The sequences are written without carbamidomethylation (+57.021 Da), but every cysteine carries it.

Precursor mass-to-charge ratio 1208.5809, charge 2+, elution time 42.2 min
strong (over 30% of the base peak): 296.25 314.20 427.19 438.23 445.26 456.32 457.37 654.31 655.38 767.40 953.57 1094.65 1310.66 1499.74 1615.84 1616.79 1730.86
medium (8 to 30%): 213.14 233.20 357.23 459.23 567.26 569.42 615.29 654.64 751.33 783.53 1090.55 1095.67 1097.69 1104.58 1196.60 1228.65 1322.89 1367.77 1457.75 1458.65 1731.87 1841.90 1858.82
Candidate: VLTMIQDGTFNNEWISEYQK [very strong]
Modified residues: none
Theoretical neutral mass: 2415.1417 Da
Cleavages seen: 14 of 19
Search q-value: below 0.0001
Source protein: Ketol-acid reductoisomerase (NADP(+)) (ilvC, A9A2E4)
Residues: 278-297
Taxon: Nitrosopumilus maritimus
Explained peaks:
y3: 438.23
y4: 567.26
y5: 654.31
y6: 767.40
y7: 953.57
y9: 1196.60
y10: 1310.66
y11: 1457.75
y13: 1615.84
y14: 1730.86
y15: 1858.82
b2: 213.14
b3: 314.20
b4: 445.26
y15-NH3: 1841.90
b3-H2O: 296.25
b4-H2O: 427.19
b7-H2O: 783.53
y11 M+1: 1458.65
y13 M+1: 1616.79
y14 M+1: 1731.87

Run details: The sample comes from Nitrosopumilus maritimus SCM1. The study asks how growth temperature and iron availability interact to shape iron requirements and iron use efficiency in the marine ammonia-oxidizing archaeon Nitrosopumilus maritimus SCM1. Cultures were grown at 23, 27 and 32 °C under low-iron (250 nM) and high-iron (1.25 µM) conditions, and whole-cell proteomes were compared. Conditions of this sample: strain: SCM1; material: whole cells; medium: trace metal clean medium with 1 mM ammonia. The protease used was trypsin. Mass spectrometer: Orbitrap Fusion. Fragment m/z values are accurate only to about 0.5.